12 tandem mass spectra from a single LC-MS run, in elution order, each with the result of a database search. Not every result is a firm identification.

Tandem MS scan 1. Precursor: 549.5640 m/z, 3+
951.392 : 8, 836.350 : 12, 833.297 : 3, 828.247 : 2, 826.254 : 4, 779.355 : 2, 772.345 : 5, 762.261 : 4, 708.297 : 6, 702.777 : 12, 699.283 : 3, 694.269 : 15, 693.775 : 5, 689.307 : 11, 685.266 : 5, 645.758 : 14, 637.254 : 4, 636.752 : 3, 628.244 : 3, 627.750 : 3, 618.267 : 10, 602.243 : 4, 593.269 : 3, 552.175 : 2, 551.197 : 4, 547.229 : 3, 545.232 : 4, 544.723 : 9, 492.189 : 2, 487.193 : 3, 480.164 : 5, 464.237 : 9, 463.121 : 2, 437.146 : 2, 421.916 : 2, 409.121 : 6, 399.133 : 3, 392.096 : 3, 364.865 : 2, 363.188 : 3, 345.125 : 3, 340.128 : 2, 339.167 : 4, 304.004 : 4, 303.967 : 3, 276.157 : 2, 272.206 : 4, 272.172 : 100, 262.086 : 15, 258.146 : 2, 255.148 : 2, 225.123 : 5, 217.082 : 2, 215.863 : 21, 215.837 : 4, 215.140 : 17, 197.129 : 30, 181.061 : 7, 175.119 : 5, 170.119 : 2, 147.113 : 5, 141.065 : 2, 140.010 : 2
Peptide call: ELNSN[Deamidated]HDGADETSEK
Confidence: 98%
Other possibilities: nothing close
Identified fragments: 147.113 y1, 276.157 y2, 363.188 y3, 464.237 y4, 593.269 y5, 708.297 y6, 779.355 y7, 836.350 y8, 951.392 y9, 544.723 y10(2+), 602.243 y11(2+), 645.758 y12(2+), 702.777 y13(2+), 258.146 y2-H2O, 636.752 y12-H2O(2+), 637.254 y12-NH3(2+), 693.775 y13-H2O(2+), 694.269 y13-NH3(2+), 225.123 b2-H2O, 339.167 b3-H2O, 215.140 a2, 340.128 int SN[Deamidated]H

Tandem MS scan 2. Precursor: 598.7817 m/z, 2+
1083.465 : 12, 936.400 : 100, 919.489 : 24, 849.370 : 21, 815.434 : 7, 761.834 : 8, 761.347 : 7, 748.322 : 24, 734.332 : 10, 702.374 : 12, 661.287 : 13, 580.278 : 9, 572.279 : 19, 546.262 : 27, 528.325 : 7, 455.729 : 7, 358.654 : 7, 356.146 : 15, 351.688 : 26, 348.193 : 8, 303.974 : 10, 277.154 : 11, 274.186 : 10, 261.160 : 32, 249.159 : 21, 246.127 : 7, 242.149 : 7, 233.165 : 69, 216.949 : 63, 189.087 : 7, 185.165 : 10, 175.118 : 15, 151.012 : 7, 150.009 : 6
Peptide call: IFSTSN[Deamidated]GGQER
Confidence: 99%
Other possibilities: nothing close
Identified fragments: 175.118 y1, 546.262 y5, 661.287 y6, 748.322 y7, 849.370 y8, 936.400 y9, 1083.465 y10, 261.160 b2, 348.193 b3, 233.165 a2, 189.087 int ST

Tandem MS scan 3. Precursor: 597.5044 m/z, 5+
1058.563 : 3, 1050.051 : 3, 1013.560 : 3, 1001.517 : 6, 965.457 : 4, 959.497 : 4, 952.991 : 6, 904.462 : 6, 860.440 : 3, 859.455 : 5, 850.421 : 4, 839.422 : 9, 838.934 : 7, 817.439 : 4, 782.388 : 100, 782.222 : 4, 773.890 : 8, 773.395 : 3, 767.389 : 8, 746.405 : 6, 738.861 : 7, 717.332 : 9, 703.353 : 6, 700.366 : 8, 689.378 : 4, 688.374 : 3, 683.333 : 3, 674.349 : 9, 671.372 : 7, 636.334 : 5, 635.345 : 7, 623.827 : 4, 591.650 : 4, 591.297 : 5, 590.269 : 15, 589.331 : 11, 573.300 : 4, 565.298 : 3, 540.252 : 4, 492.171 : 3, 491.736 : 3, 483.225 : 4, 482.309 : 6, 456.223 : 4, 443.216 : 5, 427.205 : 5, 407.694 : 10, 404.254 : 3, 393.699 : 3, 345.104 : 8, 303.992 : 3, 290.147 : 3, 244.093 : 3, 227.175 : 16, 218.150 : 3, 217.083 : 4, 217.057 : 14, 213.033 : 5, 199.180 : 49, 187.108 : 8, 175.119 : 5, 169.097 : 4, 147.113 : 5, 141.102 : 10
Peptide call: APPGHPEAQPPPPSSEHKEPVAGDAVLGSK
Confidence: 90%
Other possibilities: nothing close
Identified fragments: 147.113 y1, 404.254 y4, 689.378 y7, 746.405 y8, 817.439 y9, 1013.560 y11, 904.462 y18(2+), 952.991 y19(2+), 1001.517 y20(2+), 1050.051 y21(2+), 700.366 y21(3+), 169.097 b2, 443.216 b9(2+), 491.736 b10(2+), 671.372 y7-H2O, 965.457 b10-NH3, 483.225 b10-NH3(2+), 141.102 a2

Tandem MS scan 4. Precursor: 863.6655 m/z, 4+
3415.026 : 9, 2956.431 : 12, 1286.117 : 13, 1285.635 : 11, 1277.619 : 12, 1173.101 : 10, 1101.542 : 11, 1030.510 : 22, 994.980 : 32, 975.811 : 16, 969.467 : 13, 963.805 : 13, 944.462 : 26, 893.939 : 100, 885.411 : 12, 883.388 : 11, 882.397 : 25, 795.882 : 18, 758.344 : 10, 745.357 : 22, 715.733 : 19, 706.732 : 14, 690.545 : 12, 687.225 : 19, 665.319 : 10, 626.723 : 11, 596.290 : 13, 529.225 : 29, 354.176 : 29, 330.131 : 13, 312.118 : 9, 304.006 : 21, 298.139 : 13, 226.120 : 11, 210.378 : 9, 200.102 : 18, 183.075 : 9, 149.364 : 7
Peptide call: AQEEAPQQPEAAAAATTPVTPVGHGHLEAN[Deamidated]SNEK
Confidence: 45%
Other possibilities: AQEEAPQQPEAAAAATTPVTPVGHGHLEANSN[Deamidated]EK (30%)
Identified fragments for the leading candidate: 745.357 y14(2+), 795.882 y15(2+), 893.939 y17(2+), 596.290 y17(3+), 944.462 y18(2+), 994.980 y19(2+), 1030.510 y20(2+), 1101.542 y22(2+), 1285.635 y26(2+), 200.102 b2, 529.225 b5, 882.397 b8, 885.411 y17-NH3(2+), 183.075 b2-NH3, 312.118 b3-NH3, 226.120 int PQ, 298.139 int EAP, 330.131 int EEA, 354.176 int PQQ

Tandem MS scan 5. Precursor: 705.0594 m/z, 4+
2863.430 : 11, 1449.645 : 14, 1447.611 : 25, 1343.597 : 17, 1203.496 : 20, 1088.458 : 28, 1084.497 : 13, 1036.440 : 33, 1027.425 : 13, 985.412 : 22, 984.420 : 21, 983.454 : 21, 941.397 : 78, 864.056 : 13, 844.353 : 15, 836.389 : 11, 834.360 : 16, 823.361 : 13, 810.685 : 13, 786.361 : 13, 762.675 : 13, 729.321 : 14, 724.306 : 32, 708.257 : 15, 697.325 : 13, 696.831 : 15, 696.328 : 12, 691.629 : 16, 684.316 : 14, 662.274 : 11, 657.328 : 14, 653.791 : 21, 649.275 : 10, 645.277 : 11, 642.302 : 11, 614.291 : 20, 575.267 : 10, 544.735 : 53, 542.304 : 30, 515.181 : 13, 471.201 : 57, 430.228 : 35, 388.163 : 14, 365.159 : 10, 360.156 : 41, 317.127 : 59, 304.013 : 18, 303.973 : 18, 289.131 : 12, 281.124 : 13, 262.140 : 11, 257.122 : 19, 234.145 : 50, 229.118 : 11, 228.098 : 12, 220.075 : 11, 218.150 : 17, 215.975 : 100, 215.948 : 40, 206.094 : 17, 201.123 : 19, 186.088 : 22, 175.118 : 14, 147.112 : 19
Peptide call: MGQAGSTISNSHAQPFDFPDDHQN[Deamidated]SK
Confidence: 85%
Other possibilities: MGQAGSTISNSHAQPFDFPDDHQ[Deamidated]NSK (10%)
Identified fragments for the leading candidate: 147.112 y1, 234.145 y2, 614.291 y5, 729.321 y6, 365.159 y6(2+), 844.353 y7, 941.397 y8, 471.201 y8(2+), 1088.458 y9, 544.735 y9(2+), 1203.496 y10, 1447.611 y12, 724.306 y12(2+), 662.274 y17(3+), 1036.440 y18(2+), 762.675 y20(3+), 810.685 y22(3+), 834.360 y23(3+), 1343.597 y25(2+), 317.127 b3, 388.163 b4, 984.420 y17-NH3(2+), 1027.425 y18-H2O(2+), 1449.645 b15-H2O, 289.131 a3, 186.088 int GQ, 201.123 int IS, 257.122 int GQA, 360.156 int PFD, 708.257 int PDDHQN[Deamidated]

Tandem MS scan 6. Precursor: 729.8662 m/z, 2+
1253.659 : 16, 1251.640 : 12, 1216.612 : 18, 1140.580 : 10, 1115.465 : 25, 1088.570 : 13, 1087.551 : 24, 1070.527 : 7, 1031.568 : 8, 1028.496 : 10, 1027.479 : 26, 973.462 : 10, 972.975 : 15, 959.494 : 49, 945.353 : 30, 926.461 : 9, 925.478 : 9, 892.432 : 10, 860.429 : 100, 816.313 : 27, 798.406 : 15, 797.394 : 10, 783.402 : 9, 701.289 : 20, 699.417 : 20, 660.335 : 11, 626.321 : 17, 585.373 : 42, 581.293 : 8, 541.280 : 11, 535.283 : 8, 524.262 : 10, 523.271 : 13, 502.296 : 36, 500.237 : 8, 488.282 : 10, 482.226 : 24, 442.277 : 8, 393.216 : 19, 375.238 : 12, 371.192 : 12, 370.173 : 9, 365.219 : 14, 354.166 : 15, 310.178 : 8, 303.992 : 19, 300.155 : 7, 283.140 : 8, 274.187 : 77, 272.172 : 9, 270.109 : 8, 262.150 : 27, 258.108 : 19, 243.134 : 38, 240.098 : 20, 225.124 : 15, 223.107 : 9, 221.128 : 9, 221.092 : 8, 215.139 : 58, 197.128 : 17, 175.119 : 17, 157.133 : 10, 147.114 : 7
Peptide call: ELEQVC[Carbamidomethyl]N[Deamidated]PIISR
Confidence: 99%
Other possibilities: nothing close
Identified fragments: 175.119 y1, 262.150 y2, 375.238 y3, 585.373 y5, 860.429 y7, 959.494 y8, 1087.551 y9, 1216.612 y10, 243.134 b2, 500.237 b4, 1070.527 y9-NH3, 535.283 y9-H2O(2+), 225.124 b2-H2O, 354.166 b3-H2O, 482.226 b4-H2O, 581.293 b5-H2O, 215.139 a2, 371.192 int LEQ

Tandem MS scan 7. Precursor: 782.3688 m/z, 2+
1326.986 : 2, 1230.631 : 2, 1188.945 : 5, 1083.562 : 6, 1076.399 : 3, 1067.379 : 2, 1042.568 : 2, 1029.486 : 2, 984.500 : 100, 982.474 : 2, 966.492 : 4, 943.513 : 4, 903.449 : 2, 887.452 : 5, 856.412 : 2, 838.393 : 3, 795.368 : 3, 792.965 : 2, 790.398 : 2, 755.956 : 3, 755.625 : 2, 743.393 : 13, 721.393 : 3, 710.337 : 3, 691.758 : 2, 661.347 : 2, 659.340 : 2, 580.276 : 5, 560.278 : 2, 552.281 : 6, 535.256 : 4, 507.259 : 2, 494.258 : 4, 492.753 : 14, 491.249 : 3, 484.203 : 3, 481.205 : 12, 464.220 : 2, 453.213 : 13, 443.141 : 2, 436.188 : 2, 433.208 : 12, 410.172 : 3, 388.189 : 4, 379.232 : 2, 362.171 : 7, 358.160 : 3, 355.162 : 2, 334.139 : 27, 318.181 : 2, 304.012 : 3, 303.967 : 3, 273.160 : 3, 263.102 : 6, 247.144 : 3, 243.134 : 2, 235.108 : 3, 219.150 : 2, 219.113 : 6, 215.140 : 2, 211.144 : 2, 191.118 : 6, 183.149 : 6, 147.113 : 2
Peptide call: LEDLC[Carbamidomethyl]SWVGQAER isolated at M+1
Confidence: 45%
Other possibilities: nothing close
Identified fragments: 560.278 y5, 659.340 y6, 243.134 b2, 358.160 b3, 215.140 a2

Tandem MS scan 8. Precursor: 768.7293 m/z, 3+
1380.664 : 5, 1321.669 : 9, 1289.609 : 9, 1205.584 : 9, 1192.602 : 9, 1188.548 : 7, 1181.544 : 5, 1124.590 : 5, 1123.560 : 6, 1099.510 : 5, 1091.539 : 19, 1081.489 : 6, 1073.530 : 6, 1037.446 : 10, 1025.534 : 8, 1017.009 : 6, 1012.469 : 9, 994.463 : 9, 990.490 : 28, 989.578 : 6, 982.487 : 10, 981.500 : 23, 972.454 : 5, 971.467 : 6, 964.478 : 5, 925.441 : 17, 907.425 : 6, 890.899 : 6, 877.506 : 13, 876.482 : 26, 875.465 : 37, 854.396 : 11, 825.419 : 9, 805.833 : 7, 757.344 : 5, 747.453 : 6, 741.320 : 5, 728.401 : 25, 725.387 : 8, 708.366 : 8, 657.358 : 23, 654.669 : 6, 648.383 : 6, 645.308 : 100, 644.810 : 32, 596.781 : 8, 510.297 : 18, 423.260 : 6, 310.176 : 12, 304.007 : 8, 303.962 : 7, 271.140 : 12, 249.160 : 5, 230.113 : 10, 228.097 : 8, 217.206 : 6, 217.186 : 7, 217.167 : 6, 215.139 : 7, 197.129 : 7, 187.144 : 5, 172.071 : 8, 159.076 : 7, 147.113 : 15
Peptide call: GNVAPSQPEETDVFLRAPFTK isolated at M+1
Confidence: 65%
Other possibilities: nothing close
Identified fragments: 147.113 y1, 825.419 y14(2+), 981.500 y17(2+), 1017.009 y18(2+), 1123.560 y20(2+), 172.071 b2, 271.140 b3

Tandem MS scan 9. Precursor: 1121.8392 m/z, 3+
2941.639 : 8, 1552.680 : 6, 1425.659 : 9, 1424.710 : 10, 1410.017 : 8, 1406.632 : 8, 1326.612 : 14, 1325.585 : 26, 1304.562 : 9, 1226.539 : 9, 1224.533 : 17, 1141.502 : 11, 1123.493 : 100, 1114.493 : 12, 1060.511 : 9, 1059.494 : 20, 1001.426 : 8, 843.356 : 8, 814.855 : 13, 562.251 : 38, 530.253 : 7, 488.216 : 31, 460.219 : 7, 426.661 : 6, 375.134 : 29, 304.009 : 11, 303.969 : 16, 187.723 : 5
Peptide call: MQDLPEESALEQQEYFVTTP[Oxidation]GTEMSETQK isolated at M+1
Confidence: 65%
Other possibilities: MQDLPEESALEQQEYFVTTPGTEM[Oxidation]SETQK isolated at M+1 (25%)
Identified fragments for the leading candidate: 1123.493 y10, 562.251 y10(2+), 1224.533 y11, 1325.585 y12, 375.134 b3, 488.216 b4, 843.356 b7, 1001.426 b9, 1114.493 b10, 1406.632 y13-H2O, 1226.539 b11-NH3, 460.219 a4

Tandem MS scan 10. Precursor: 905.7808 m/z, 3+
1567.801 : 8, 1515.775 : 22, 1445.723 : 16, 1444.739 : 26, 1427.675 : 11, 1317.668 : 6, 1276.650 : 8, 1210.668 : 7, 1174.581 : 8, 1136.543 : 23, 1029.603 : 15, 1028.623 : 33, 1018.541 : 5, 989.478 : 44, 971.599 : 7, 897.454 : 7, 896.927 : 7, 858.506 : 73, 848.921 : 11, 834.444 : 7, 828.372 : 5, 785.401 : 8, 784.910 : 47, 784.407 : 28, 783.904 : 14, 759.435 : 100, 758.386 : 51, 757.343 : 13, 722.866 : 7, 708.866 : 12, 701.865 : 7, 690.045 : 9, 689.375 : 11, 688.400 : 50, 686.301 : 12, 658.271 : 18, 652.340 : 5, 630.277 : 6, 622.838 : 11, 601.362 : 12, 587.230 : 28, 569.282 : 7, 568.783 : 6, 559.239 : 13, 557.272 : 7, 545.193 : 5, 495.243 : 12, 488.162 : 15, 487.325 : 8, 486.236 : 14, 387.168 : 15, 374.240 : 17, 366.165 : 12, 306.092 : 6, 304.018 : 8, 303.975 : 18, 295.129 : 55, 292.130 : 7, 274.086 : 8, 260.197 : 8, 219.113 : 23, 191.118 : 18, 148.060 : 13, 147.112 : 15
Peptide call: LM[Oxidation]SELVSNGVQIYQFPTDDETIAK isolated at M+1
Confidence: 50%
Other possibilities: nothing close
Identified fragments: 147.112 y1, 989.478 y9, 495.243 y9(2+), 1136.543 y10, 568.783 y10(2+), 1427.675 y12, 1174.581 b11, 486.236 y9-H2O(2+), 758.386 b7-H2O, 569.282 y10(2+) 13C

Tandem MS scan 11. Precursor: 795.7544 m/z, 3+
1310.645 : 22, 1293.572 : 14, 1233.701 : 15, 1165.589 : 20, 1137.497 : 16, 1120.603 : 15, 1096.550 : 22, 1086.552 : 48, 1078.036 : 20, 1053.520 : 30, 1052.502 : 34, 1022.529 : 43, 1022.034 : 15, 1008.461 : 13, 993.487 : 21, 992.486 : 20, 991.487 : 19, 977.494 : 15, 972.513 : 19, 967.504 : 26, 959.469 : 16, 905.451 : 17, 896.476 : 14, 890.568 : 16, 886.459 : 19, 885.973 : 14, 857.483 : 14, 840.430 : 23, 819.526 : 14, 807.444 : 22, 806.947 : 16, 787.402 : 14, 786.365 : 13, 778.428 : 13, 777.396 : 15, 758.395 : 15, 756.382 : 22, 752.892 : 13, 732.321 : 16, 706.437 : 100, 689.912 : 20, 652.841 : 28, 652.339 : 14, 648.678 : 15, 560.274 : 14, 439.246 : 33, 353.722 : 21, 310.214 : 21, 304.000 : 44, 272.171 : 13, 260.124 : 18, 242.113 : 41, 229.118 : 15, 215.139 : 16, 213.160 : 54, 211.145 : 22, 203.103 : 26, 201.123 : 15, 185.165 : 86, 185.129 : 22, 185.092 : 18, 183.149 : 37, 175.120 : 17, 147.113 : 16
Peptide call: VLENSAPHLLDVEADSGLLYTK isolated at M+1
Confidence: 80%
Other possibilities: nothing close
Identified fragments: 147.113 y1, 896.476 y8, 967.504 y9, 1096.550 y10, 1310.645 y12, 885.973 y16(2+), 1022.034 y19(2+), 1086.552 y20(2+), 213.160 b2, 1078.036 y20-NH3(2+), 185.165 a2, 1022.529 y19(2+) 13C

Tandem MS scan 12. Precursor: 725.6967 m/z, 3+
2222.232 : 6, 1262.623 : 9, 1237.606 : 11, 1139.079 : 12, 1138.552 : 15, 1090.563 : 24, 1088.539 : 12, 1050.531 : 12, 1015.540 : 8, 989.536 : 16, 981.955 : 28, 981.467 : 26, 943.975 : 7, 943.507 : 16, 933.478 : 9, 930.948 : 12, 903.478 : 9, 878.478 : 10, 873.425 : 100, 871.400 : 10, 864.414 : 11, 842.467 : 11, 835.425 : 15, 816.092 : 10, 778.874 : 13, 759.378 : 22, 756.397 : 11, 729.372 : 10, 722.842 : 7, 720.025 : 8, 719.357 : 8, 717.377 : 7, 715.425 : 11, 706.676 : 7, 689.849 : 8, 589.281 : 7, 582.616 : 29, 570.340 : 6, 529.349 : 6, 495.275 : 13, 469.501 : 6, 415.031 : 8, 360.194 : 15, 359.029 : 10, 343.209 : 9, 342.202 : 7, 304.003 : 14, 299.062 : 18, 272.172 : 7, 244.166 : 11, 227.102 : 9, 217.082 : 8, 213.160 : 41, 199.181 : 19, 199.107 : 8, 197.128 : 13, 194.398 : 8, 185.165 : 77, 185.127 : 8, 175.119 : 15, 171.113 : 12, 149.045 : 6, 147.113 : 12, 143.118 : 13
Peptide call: LVTDPESGLC[Carbamidomethyl]SHYWGAILR isolated at M+1
Confidence: 99%
Other possibilities: nothing close
Identified fragments: 175.119 y1, 529.349 y5, 715.425 y6, 878.478 y7, 1015.540 y8, 1262.623 y10, 873.425 y15(2+), 930.948 y16(2+), 981.467 y17(2+), 213.160 b2, 864.414 y15-H2O(2+), 185.165 a2, 719.357 prec-H2O(3+)

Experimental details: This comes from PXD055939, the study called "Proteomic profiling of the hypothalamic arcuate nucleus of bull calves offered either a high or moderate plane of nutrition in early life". The biological material was derived from Bos taurus. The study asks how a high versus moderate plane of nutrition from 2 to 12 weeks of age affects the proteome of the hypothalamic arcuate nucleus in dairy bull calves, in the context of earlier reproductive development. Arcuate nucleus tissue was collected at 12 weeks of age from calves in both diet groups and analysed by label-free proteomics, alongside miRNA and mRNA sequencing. The proteins had been digested by trypsin. Instrument = Q Exactive HF; fragmentation = HCD.